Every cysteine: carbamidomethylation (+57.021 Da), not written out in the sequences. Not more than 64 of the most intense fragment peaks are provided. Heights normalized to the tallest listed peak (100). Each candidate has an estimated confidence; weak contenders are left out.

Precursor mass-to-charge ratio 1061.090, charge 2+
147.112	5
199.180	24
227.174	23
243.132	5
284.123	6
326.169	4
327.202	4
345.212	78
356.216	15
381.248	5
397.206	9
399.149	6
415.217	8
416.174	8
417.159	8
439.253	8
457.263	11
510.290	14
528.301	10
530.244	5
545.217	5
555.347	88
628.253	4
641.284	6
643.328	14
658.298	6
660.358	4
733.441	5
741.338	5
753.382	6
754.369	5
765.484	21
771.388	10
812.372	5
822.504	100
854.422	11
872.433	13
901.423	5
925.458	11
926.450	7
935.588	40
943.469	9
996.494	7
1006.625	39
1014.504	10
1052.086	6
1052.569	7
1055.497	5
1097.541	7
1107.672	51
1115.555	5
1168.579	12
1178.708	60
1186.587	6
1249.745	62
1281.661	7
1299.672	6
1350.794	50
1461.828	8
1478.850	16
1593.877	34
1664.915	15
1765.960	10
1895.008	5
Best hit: IIETADQTAATAIGPIPLPTK - very strong
Modifications: none | Molecular formula: C95H161N23O31 | Matched intensity: 92% | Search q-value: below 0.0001 | Order taken from the database: P15-I16, P17-L18, P19-T20
Marked peaks:
822.504  y(8)
555.347  y(5)
345.212  y(3)
1249.745  y(13)
1178.708  y(12)
1107.672  y(11)
1350.794  y(14)
935.588  y(9)
1006.625  y(10)
1593.877  y(16)
199.180  a(2)
227.174  b(2)
765.484  y(7)
1478.850  y(15)
1664.915  y(17)
356.216  b(3)
643.328  b(6)
510.290  b(5)-H2O
872.433  b(8)
1168.579  b(12)-H2O
925.458  b(9)-H2O
457.263  b(4)
854.422  b(8)-H2O
771.388  b(7)
1765.960  y(18)
528.301  b(5)
1014.504  b(10)
943.469  b(9)
415.217  internal-IETA
417.159  internal-ETAD
416.174  internal-TADQ
1461.828  y(15)-NH3
439.253  b(4)-H2O
1097.541  b(11)-H2O
1052.569  parent-NH3++
996.494  b(10)-H2O
1281.661  b(13)-H2O
926.450  b(9)-NH3
1186.587  b(12)
1052.086  parent-H2O++
1299.672  b(13)
1895.008  y(19)
243.132  internal-IE
1115.555  b(11)
381.248  internal-IGPI
147.112  y(1)
327.202  y(3)-H2O

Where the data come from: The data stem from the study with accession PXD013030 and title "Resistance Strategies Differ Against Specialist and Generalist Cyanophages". The sample: organism: Synechococcus; treatment: cyanophage infection. Peptides were produced with trypsin as the protease. Data were collected with HCD fragmentation on Q Exactive.